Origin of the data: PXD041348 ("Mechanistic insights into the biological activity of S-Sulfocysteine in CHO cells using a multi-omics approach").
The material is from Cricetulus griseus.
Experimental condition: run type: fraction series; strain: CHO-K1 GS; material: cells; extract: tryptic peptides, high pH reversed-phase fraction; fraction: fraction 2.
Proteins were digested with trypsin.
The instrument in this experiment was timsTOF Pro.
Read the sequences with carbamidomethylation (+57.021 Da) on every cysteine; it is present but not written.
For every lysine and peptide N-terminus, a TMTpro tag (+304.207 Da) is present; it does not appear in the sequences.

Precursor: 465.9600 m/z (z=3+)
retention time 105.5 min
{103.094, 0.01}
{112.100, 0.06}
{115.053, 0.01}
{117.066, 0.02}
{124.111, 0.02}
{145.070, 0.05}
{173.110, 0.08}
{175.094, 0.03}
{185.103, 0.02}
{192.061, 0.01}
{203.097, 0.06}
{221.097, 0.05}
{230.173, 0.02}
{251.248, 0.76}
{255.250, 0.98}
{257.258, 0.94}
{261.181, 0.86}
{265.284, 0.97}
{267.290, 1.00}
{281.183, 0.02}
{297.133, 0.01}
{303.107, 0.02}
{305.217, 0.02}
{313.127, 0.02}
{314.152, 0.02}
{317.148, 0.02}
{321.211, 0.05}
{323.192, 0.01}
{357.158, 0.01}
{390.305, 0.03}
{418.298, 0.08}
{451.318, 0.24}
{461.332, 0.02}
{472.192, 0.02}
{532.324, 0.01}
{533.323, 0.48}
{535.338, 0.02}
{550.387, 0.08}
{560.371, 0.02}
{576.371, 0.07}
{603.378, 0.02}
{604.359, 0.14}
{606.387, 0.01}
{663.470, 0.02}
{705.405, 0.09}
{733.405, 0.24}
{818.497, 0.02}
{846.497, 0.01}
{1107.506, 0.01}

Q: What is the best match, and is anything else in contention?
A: LDAELVK (99%)

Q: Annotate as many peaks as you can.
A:
ion	m/z
a1	390.31
b1	418.30
y1	451.32
b2	533.32
y2	550.39
a3	576.37
b3	604.36
y3	663.47
a4	705.41
b4	733.41

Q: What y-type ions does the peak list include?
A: y1, y2 and y3.